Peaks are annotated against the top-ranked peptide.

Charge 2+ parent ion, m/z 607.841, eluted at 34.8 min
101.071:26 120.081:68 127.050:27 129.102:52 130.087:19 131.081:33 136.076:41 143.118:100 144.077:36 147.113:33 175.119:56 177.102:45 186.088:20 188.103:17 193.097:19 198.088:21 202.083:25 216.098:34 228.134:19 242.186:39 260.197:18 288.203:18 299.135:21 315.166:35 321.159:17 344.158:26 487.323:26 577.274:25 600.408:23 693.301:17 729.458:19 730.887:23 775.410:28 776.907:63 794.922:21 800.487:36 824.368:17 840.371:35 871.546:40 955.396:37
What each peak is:
- y1-18, 129.102
- y2-18, 242.186
- y8, 800.487
- b2, 216.098
- y1, 147.113
- a1, 131.081
- b3, 344.158
- y5, 487.323
- Imm-Q, 101.071
- y6, 600.408
- b2-18, 198.088
- y7, 729.458
- y1-17, 130.087
- int. LGG, 228.134
- y2, 260.197
- a2, 188.103
Top hit: [Carbamidomethyl]-TGQAAELGGLLK
Chance of being right: 70%
Neutral mass: 1213.667 Da

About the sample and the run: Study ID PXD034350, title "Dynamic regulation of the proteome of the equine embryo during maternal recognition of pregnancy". Taxon: Equus caballus. The sample: material: embryo (conceptus). The digest was prepared with trypsin. Spectra were acquired by HCD fragmentation; the instrument was Q Exactive HF.